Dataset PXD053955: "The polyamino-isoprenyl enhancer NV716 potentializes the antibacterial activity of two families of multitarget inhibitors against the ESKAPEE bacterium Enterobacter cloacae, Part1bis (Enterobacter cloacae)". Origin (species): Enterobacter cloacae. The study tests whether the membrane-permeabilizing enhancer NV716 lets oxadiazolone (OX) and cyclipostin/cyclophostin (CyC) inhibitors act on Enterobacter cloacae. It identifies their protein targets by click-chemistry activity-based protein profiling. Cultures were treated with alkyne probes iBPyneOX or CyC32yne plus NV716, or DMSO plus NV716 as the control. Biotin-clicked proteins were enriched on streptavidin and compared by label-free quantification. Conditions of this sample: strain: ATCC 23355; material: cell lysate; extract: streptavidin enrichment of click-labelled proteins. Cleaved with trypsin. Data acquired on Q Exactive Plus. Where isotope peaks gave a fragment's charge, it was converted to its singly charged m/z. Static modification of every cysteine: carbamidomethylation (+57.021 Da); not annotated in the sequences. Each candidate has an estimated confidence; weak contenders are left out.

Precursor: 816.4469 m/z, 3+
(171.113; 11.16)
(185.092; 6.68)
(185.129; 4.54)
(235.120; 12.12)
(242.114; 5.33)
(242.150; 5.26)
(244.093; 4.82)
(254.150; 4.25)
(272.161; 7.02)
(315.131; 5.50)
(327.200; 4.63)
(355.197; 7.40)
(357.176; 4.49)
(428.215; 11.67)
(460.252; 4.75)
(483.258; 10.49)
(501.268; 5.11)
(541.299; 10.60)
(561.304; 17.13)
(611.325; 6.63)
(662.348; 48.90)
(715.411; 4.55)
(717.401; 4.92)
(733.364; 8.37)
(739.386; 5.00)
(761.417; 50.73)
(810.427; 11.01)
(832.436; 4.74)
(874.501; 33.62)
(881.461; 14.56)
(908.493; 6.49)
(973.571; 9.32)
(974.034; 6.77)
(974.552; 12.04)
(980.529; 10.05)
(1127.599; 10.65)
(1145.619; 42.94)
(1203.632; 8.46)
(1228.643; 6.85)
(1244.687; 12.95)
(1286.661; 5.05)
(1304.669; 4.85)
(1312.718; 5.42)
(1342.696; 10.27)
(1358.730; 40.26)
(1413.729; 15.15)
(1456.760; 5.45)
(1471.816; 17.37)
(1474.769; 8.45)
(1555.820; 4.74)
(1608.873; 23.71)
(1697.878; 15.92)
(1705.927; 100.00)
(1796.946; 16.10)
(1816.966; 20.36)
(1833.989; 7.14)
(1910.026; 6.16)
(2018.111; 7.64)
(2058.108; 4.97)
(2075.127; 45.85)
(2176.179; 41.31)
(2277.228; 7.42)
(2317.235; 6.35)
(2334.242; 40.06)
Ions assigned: b2 at 171.113; internal-AI at 185.129; internal-PH at 235.120; internal-IQ at 242.150; b3-18 at 254.150; b3 at 272.161; b4-18 at 355.197; y4 at 460.252; b6-18 at 483.258; b6 at 501.268; y5 at 561.304; y6 at 662.348; y7 at 761.417; y8 at 874.501; y17-18(2+) at 908.493; y9 at 973.571; y18(2+) at 974.034; y11-18 at 1127.599; y11 at 1145.619; y12 at 1244.687; y13 at 1358.730; b15-18 at 1456.760; y14 at 1471.816; b15 at 1474.769; b16-18 at 1555.820; y15 at 1608.873; y16 at 1705.927; y17-17 at 1816.966; y17 at 1833.989; y19 at 2018.111; y20-17 at 2058.108; y20 at 2075.127; y21 at 2176.179; y22 at 2277.228; y23-17 at 2317.235; y23 at 2334.242
Candidate sequences:
1) IGTTGAIQPHINVGDVLVTTAS(+27.99)VR | 80%
Neutral mass: 2446.319 Da